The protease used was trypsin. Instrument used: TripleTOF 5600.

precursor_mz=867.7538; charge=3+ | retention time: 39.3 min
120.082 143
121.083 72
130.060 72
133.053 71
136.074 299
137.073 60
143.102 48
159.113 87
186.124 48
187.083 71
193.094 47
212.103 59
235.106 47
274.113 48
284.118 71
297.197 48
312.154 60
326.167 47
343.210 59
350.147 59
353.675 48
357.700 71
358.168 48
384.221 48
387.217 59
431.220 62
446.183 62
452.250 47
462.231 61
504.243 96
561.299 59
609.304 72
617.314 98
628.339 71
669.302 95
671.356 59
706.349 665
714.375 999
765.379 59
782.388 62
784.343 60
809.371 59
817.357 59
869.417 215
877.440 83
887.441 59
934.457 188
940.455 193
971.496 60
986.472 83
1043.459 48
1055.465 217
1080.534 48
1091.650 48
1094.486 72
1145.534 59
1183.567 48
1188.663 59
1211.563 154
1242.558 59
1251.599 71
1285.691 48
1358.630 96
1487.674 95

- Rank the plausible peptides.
  VSSDDGVNLVKEFGVDAYPFTADR
Confidence: near certain, 99%

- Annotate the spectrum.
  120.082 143 immonium F
121.083 72 ?
130.060 72 ?
133.053 71 ?
136.074 299 immonium Y
137.073 60 ?
143.102 48 ?
159.113 87 a2
186.124 48 ?
187.083 71 ?
193.094 47 ?
212.103 59 ?
235.106 47 int AY
274.113 48 ?
284.118 71 ?
297.197 48 ?
312.154 60 ?
326.167 47 ?
343.210 59 ?
350.147 59 ?
353.675 48 y6^2
357.700 71 ?
358.168 48 ?
384.221 48 int GVNL
387.217 59 ?
431.220 62 ?
446.183 62 ?
452.250 47 ?
462.231 61 y4
504.243 96 ?
561.299 59 ?
609.304 72 y5
617.314 98 ?
628.339 71 ?
669.302 95 ?
671.356 59 ?
706.349 665 y6
714.375 999 ?
765.379 59 b15-17^2
782.388 62 ?
784.343 60 ?
809.371 59 ?
817.357 59 ?
869.417 215 y7
877.440 83 ?
887.441 59 ?
934.457 188 ?
940.455 193 y8
971.496 60 y17^2
986.472 83 b10
1043.459 48 ?
1055.465 217 y9
1080.534 48 ?
1091.650 48 ?
1094.486 72 ?
1145.534 59 ?
1183.567 48 ?
1188.663 59 ?
1211.563 154 y11
1242.558 59 ?
1251.599 71 y23^2
1285.691 48 ?
1358.630 96 y12
1487.674 95 y13